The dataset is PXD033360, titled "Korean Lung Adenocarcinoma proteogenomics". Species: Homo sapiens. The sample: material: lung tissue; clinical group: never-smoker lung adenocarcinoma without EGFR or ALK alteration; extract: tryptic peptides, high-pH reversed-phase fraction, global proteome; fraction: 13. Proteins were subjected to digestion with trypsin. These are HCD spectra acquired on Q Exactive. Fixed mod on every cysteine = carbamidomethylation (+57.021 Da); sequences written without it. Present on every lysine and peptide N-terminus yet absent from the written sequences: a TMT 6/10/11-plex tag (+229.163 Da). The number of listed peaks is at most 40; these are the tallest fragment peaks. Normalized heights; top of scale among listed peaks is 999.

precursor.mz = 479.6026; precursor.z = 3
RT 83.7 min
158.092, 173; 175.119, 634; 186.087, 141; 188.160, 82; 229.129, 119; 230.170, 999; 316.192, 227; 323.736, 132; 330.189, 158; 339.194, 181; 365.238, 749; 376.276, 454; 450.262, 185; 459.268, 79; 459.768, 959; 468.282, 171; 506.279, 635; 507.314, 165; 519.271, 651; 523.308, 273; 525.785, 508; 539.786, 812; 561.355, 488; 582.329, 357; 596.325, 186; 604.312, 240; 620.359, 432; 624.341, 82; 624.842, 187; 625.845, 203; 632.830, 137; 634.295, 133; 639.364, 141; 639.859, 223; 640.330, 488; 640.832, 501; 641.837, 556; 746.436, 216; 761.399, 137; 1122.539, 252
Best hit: SKEDCIAR (prob. 99%)
Monoisotopic mass: 1435.7859 Da; Error: +0.1 ppm; Explained intensity: 35%; Organism: Homo sapiens; Stretches of unproven order: S1-E3
Identified fragments: y1-NH3 158.092; y1 175.119; y2-NH3 229.129; cleaved tag 230.170; b4^2 459.768; y4 519.271; b5^2 539.786; b6^2 596.325; y5 634.295